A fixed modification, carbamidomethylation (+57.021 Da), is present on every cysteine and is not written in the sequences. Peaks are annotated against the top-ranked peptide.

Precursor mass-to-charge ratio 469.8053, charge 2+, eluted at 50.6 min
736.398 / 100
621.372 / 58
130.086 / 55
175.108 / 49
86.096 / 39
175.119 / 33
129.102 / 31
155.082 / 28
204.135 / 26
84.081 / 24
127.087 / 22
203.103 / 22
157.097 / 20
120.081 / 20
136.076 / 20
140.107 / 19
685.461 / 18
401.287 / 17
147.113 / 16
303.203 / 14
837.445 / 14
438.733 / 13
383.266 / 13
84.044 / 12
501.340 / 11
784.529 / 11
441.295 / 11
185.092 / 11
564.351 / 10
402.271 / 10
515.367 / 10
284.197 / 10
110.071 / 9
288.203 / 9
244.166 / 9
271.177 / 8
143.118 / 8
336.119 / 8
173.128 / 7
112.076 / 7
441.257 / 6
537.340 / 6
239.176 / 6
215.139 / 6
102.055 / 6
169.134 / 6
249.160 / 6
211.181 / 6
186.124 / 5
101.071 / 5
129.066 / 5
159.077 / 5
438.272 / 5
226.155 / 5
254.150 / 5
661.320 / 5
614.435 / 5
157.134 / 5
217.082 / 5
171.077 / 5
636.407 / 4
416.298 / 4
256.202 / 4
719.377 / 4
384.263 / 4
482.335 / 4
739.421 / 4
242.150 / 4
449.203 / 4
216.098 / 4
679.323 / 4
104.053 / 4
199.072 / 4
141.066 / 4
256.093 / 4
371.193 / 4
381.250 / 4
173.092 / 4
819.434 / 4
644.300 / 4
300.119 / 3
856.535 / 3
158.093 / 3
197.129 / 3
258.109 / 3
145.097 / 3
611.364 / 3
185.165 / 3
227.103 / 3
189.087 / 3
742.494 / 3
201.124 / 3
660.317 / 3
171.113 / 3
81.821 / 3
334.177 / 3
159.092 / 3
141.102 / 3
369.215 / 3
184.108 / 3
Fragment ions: 147.113 y1, 204.135 y2, 303.203 y3, 402.271 y4, 501.340 y5, 685.461 y6, 784.529 y7, 441.295 y8^2, 155.082 b2, 254.150 b3, 438.272 b4, 537.340 b5, 636.407 b6, 129.102 y1-H2O, 130.086 y1-NH3, 186.124 y2-H2O, 384.263 y4-H2O, 127.087 a2, 226.155 a3, 381.250 PVK(prop) internal, 383.266 VK(prop)V internal, 482.335 VK(prop)VV internal, 84.081 immonium K-NH3
Possible identities:
* GPVK(prop)VVVGK: 90%
Molecular formula: C44H79N11O11 | Mass error: -0.0 ppm | Share of listed intensity explained: 31% | Cleavages seen: 8 of 8 | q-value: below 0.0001 | Protein match: Protein disulfide-isomerase A4 (PDIA4, P13667) | Residues: 525-533 | Organism: Homo sapiens | Observed mass: 937.596 Da

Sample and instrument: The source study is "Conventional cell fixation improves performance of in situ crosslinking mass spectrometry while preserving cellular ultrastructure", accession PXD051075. Species listed for the study: Escherichia coli and Homo sapiens. Proteolysis was carried out with trypsin. The measurements used Orbitrap Eclipse as the mass spectrometer and HCD for fragmentation.